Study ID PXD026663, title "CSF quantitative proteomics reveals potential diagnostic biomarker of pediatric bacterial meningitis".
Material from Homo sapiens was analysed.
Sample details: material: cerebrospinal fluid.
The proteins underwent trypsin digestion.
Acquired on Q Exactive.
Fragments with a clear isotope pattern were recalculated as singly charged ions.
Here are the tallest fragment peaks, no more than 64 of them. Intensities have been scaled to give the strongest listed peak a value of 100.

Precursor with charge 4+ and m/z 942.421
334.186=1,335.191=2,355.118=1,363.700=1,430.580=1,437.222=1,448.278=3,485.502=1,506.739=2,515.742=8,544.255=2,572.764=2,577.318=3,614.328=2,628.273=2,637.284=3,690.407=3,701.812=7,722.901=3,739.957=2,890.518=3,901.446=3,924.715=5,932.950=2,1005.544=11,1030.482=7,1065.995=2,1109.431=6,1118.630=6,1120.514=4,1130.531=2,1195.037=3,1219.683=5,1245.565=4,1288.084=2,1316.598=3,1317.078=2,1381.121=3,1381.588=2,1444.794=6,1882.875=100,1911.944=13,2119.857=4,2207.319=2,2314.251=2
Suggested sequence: unidentified